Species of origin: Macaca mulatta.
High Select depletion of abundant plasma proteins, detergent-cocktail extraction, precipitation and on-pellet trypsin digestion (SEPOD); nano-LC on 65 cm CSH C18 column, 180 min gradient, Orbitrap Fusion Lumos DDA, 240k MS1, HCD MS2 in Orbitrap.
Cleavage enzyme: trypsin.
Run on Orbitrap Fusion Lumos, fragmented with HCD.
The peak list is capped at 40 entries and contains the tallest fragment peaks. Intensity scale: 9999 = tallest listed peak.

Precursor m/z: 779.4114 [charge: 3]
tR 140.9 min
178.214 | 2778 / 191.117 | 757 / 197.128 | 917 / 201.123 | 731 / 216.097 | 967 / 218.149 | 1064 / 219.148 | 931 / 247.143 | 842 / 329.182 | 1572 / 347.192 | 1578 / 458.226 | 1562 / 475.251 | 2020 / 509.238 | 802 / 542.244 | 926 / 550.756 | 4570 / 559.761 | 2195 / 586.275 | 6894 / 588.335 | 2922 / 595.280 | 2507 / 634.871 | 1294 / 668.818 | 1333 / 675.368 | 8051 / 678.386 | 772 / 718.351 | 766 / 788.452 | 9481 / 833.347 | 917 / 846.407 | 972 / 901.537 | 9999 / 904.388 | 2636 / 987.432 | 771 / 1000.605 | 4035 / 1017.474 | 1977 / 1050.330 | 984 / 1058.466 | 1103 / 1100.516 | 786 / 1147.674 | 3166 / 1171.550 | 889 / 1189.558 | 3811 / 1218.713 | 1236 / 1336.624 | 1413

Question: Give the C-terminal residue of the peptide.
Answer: Lysine [K].

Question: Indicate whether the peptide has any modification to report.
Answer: No, nothing to report.

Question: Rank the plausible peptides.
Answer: NTNEKDMALTAFVLISLQEAK
Posterior probability: 0.99

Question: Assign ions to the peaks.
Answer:
y8: 901.537
y7: 788.452
y6: 675.368
b11-H2O 2+: 586.275
b10-H2O 2+: 550.756
y9: 1000.605
b11: 1189.558
y10: 1147.674
y5: 588.335
b8: 904.388
b11 2+: 595.280
b10 2+: 559.761
y4: 475.251
b9: 1017.474
y3: 347.192
y3-H2O: 329.182
y4-NH3: 458.226
b12: 1336.624
b12 2+: 668.818
y11: 1218.713
y2: 218.149
b2: 216.097
FV-CO internal: 219.148
b7: 833.347
b11-H2O: 1171.550
FV internal: 247.143
b9 2+: 509.238
b10-H2O: 1100.516
b13 2+: 718.351
y2-NH3: 201.123

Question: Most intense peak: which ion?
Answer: For m/z 901.537, the assignment is y8: the last 8 residues (LISLQEAK), charge 1+.

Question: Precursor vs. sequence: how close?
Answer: Using the theoretical m/z of 779.4104, one obtains an error of +1.3 ppm.

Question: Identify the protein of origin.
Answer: Complement C3 (C3, H9EXI6), residues 1135 to 1155 (shared; other genes: 1).

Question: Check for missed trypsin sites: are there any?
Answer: 1 found, after K5.